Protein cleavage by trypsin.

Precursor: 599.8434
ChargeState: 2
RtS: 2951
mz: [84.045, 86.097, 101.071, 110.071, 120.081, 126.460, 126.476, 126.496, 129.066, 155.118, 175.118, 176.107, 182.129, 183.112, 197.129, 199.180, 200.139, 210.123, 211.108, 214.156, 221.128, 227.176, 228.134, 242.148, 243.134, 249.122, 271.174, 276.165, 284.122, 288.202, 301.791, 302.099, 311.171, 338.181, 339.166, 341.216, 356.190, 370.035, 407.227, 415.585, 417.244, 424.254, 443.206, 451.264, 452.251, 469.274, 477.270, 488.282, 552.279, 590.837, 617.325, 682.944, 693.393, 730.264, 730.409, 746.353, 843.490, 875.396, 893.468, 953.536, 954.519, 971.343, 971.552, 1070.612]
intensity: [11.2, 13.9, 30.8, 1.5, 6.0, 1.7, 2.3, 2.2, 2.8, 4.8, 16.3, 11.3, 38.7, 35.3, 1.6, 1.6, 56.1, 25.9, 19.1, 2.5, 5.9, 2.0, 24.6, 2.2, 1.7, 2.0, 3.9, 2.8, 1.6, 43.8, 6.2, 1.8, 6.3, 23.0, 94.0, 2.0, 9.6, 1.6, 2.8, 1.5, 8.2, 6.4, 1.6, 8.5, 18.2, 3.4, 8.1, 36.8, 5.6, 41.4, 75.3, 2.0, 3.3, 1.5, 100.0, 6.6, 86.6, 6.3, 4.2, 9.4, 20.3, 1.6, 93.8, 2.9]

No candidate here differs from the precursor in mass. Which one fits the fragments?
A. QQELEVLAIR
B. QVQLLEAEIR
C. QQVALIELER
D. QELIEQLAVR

Chosen: B (QVQLLEAEIR).

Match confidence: 0.99
Assignments: 84.045 (Imm-E-H2O) | 86.097 (Imm-L/I) | 101.071 (a1) | 175.118 (y1) | 199.180 (int LL-CO) | 200.139 (a2) | 210.123 (b2-H2O) | 211.108 (b2-NH3) | 214.156 (int QL-CO) | 227.176 (int LL) | 228.134 (b2) | 242.148 (int QL) | 243.134 (int LE) | 271.174 (y2-NH3) | 288.202 (y2) | 338.181 (b3-H2O) | 339.166 (b3-NH3) | 341.216 (int VQL) | 356.190 (b3) | 417.244 (y3) | 451.264 (b4-H2O) | 452.251 (b4-NH3) | 469.274 (b4) | 477.270 (y8-H2O^2) | 488.282 (y4) | 590.837 (precursor-H2O^2) | 617.325 (y5) | 693.393 (b6-H2O) | 730.409 (y6) | 843.490 (y7) | 893.468 (b8-H2O) | 953.536 (y8-H2O) | 954.519 (y8-NH3) | 971.552 (y8) | 1070.612 (y9)